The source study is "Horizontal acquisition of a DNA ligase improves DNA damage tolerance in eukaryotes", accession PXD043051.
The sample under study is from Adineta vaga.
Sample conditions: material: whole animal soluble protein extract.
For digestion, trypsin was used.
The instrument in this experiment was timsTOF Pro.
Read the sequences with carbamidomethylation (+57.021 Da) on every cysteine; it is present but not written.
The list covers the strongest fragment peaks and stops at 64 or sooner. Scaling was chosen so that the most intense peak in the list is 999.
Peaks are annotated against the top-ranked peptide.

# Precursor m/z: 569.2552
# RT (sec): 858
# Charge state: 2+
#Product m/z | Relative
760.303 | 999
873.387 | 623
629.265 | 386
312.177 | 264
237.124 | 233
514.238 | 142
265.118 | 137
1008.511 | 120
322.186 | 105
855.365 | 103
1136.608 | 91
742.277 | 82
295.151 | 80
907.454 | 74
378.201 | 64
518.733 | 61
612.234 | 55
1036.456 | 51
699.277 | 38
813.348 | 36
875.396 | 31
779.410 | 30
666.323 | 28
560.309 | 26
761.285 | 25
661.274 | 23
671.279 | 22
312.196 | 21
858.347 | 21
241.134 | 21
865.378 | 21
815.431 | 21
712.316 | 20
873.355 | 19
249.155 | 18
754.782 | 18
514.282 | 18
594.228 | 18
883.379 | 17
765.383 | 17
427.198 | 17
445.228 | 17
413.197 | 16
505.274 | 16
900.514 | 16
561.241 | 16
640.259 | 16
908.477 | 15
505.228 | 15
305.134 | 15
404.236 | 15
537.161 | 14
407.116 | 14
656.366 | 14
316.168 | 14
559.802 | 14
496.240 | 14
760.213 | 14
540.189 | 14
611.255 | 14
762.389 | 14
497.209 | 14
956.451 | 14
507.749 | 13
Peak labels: {"y(6)": 760.303, "y(7)": 873.387, "y(5)": 629.265, "y(2)": 312.177, "a(2)": 237.124, "y(4)": 514.238, "b(2)": 265.118, "y(7)-H2O": 855.365, "y(2)-NH3": 295.151, "b(3)": 378.201, "y(8)++": 518.733, "y(5)-NH3": 612.234, "y(8)": 1036.456, "y(3)": 427.198, "y(5)-H2O": 611.255, "y(4)-NH3": 497.209}
First choice: TYIMDSDHR (secure, 99%)
PTMs: none; Chemical formula: C47H72N14O17S; Monoisotopic mass: 1136.4921 Da; Precursor mass error: +3.3 ppm; Share of listed intensity explained: 72%; Backbone bonds with an ion: 7 of 8; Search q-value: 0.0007; Residues the ladder does not order: H8-R9